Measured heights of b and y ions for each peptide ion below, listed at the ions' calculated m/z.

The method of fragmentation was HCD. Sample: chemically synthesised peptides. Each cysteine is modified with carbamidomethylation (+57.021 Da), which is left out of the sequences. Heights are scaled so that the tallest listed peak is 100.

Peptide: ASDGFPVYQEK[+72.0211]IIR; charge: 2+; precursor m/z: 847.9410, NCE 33
159.076|3.72 "b_2"
175.119|13.04 "y_1"
274.103|1.05 "b_3"
288.203|3.53 "y_2"
331.125|6.92 "b_4"
401.287|2.98 "y_3"
478.193|1.78 "b_5"
511.287|0.66 "y_7^2"
601.403|6.30 "y_4"
609.348|5.94 "y_9^2"
730.446|6.02 "y_5"
858.504|12.02 "y_6"
1021.568|32.86 "y_7"
1120.636|9.60 "y_8"
1217.689|100.00 "y_9"
1364.757|1.85 "y_10"
1421.779|1.53 "y_11"

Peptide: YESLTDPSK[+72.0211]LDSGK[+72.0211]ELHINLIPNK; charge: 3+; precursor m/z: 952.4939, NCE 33
147.113|3.69 "y_1"
261.156|10.27 "y_2"
293.113|32.54 "b_2"
358.208|100.00 "y_3"
380.145|26.56 "b_3"
471.293|7.31 "y_4"
474.785|0.30 "y_8^2"
493.229|1.46 "b_4"
531.327|0.61 "y_9^2"
584.377|1.32 "y_5"
594.277|1.58 "b_5"
698.420|6.76 "y_6"
709.304|3.20 "b_6"
724.417|0.49 "y_12^2"
767.933|1.58 "y_13^2"
811.504|3.94 "y_7"
825.446|3.96 "y_14^2"
881.989|4.55 "y_15^2"
893.389|0.48 "b_8"
948.562|5.91 "y_8"
982.047|2.96 "y_16^2"
1025.563|2.23 "y_17^2"
1061.647|3.31 "y_9"
1074.089|20.08 "y_18^2"
1131.602|3.75 "y_19^2"
1136.553|0.54 "b_19^2"
1182.126|3.26 "y_20^2"
1190.689|3.37 "y_10"
1238.668|0.89 "y_21^2"
1282.184|1.85 "y_22^2"
1390.805|1.51 "y_11"
1447.827|2.89 "y_12"
1534.859|5.65 "y_13"
1649.886|6.90 "y_14"
1762.970|4.42 "y_15"
1963.086|0.52 "y_16"

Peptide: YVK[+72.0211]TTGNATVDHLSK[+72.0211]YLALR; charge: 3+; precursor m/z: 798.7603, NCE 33
175.119|24.37 "y_1"
263.139|31.15 "b_2"
288.203|9.18 "y_2"
359.240|17.02 "y_3"
463.255|50.54 "b_3"
472.324|11.49 "y_4"
564.303|4.24 "b_4"
586.843|9.77 "y_9^2"
635.388|16.81 "y_5"
644.356|9.15 "y_10^2"
693.891|6.88 "y_11^2"
744.414|13.24 "y_12^2"
779.933|16.06 "y_13^2"
835.504|14.17 "y_6"
836.415|2.11 "b_7"
836.954|11.50 "y_14^2"
865.465|38.09 "y_15^2"
915.989|70.56 "y_16^2"
922.536|73.54 "y_7"
966.513|100.00 "y_17^2"
1035.620|42.41 "y_8"
1066.571|56.25 "y_18^2"
1172.679|44.41 "y_9"
1287.706|60.25 "y_10"
1359.654|1.76 "b_12"
1386.774|27.47 "y_11"
1472.738|2.08 "b_13"
1487.822|25.15 "y_12"
1558.859|9.34 "y_13"
1672.902|1.67 "y_14"
1729.923|3.95 "y_15"
1830.971|2.05 "y_16"

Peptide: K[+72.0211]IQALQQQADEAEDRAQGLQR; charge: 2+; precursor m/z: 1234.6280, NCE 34
175.119|96.29 "y_1"
314.207|52.39 "b_2"
442.266|58.69 "b_3"
473.283|14.88 "y_4"
513.303|81.59 "b_4"
601.342|24.10 "y_5"
626.387|26.17 "b_5"
636.818|54.10 "y_11^2"
672.379|66.50 "y_6"
754.446|16.83 "b_6"
828.480|100.00 "y_7"
882.504|27.69 "b_7"
943.507|21.94 "y_8"
1013.999|29.20 "y_18^2"
1143.587|17.20 "y_10"
1196.627|19.17 "b_10"
1272.629|71.24 "y_11"
1640.776|16.91 "b_14"